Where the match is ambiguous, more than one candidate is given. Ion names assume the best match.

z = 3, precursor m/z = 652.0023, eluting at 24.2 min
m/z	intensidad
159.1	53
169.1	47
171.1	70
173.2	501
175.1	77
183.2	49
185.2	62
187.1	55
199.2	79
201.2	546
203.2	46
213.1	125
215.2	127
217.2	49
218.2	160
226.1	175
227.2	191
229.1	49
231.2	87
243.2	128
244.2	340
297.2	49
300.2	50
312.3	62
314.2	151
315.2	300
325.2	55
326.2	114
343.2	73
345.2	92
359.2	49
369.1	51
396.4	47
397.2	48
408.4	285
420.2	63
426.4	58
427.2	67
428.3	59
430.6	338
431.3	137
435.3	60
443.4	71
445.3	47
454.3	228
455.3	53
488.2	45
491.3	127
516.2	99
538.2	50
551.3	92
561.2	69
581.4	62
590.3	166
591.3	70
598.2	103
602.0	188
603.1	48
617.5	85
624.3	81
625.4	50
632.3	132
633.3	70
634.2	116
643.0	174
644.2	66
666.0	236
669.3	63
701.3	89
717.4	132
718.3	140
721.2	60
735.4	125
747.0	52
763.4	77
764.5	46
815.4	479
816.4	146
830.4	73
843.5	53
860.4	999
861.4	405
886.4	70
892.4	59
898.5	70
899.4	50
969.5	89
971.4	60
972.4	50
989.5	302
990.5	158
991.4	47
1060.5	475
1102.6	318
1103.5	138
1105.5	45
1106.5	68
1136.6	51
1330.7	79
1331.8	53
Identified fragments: 171.1 (b2); 201.2 (y2-NH3); 218.2 (y2); 315.2 (y3-H2O); 397.2 (b4); 408.4 (y8++); 420.2 (y4); 491.3 (y5); 516.2 (y10-H2O++); 590.3 (y6); 591.3 (y6 isotope); 617.5 (y12++); 624.3 (b6); 666.0 (y13++); 701.3 (y7-NH3); 718.3 (y7); 815.4 (y8); 816.4 (y8 isotope); 886.4 (y9); 892.4 (y17++); 1136.6 (y11); 1330.7 (y13); 1331.8 (y13 isotope)
Best match: AVPEVQPPSYAPQVASDAK
Match confidence: confident
Elemental formula: C87H136N22O29; Calculated mass: 1952.9844 Da; Precursor error: +0.4 ppm; Matched intensity: 27%; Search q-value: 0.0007; Protein: Interleukin-22 receptor subunit alpha-1 (Il22ra1, Q80XZ4); Taxon: Mus musculus; Residues the ladder does not order: A1-V2, P3-E4, V5-Q6, S9-Y10, S16-D17, A18-K19

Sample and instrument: Taxon: Mus musculus. Sample details: material: pancreatic cancer cells; genotype: wild type (parental); extract: cell surface biotinylation enrichment. Proteolysis was carried out with trypsin. Setup: Orbitrap Fusion Lumos, HCD. The fragment scans are low resolution (about ±0.5 m/z).